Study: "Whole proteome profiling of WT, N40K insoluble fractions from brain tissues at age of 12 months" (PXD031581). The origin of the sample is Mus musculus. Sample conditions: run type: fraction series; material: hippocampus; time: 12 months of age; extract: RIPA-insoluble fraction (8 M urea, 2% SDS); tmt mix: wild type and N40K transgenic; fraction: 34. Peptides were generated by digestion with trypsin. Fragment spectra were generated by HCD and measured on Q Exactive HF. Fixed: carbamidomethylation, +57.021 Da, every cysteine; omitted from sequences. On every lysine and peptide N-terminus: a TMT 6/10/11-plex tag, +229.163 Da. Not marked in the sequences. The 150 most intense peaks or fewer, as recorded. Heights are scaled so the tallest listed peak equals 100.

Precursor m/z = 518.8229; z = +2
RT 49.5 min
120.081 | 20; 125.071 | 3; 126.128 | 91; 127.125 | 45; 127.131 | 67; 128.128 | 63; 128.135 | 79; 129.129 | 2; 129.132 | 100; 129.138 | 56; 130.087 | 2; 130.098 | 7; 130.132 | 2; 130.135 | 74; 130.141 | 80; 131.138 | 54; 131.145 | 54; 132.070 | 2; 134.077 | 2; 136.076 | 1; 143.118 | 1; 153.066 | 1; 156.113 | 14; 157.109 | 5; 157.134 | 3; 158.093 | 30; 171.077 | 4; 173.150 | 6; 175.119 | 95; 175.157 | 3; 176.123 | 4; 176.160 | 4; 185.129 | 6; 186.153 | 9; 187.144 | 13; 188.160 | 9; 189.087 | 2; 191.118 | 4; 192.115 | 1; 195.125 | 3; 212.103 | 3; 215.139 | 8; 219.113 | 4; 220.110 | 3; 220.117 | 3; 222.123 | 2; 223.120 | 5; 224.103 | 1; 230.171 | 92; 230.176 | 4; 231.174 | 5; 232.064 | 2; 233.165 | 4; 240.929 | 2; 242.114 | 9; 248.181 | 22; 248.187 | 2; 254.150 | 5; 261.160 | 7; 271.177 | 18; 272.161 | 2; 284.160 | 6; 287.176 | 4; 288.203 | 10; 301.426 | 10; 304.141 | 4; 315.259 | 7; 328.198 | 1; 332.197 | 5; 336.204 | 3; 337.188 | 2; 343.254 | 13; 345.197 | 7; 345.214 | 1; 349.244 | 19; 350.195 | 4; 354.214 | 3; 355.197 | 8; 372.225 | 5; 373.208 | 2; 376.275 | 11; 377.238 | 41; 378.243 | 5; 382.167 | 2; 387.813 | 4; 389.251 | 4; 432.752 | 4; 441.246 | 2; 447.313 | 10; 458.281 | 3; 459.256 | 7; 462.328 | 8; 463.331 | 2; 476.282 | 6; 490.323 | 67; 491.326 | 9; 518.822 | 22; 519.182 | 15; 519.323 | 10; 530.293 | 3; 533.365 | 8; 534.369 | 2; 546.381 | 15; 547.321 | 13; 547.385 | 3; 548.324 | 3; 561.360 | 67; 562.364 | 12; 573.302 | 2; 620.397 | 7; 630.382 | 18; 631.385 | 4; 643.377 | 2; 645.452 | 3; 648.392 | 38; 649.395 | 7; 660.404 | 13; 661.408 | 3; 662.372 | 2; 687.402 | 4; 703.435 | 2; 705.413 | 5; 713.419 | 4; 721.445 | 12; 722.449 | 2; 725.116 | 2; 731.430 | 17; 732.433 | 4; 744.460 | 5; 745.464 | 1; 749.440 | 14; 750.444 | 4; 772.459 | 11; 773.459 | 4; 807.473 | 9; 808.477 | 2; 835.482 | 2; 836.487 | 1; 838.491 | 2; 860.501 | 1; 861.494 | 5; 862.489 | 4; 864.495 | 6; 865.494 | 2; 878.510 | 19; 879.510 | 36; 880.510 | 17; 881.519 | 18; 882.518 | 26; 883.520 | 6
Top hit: FLASTLR (almost certain, 99%)
PTMs: only the fixed ones
Monoisotopic mass: 1035.6280 Da
Precursor mass error: +3.2 ppm
Explained intensity: 76%
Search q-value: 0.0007
Fragment matches:
175.119 y1
288.203 y2
389.251 y3
476.282 y4
547.321 y5
660.404 y6
377.238 b1
490.323 b2
561.360 b3
648.392 b4
749.440 b5
157.109 y1-18
158.093 y1-17
271.177 y2-17
372.225 y3-17
459.256 y4-17
530.293 y5-17
643.377 y6-17
630.382 b4-18
731.430 b5-18
349.244 a1
462.328 a2
533.365 a3
620.397 a4
721.445 a5
518.822 precursor^2+
157.134 int(LA-28)
171.077 int(ST-18)
185.129 int(LA)
187.144 int(TL-28)
189.087 int(ST)
215.139 int(TL)
254.150 int(LAS-18)
272.161 int(LAS)
373.208 int(LAST)
120.081 immonium F
230.171 cleaved tag
126.128 reporter ion
127.125 reporter ion
127.131 reporter ion
128.128 reporter ion
128.135 reporter ion
129.129 reporter ion
129.132 reporter ion
129.138 reporter ion
130.132 reporter ion
130.135 reporter ion
130.141 reporter ion
131.138 reporter ion
131.145 reporter ion
176.123 y1 isotope
231.174 cleaved tag isotope
378.243 b1 isotope
463.331 a2 isotope
491.326 b2 isotope
519.323 precursor^2+ isotope
534.369 a3 isotope
548.324 y5 isotope
562.364 b3 isotope
631.385 b4-18 isotope
649.395 b4 isotope
661.408 y6 isotope
722.449 a5 isotope
732.433 b5-18 isotope
750.444 b5 isotope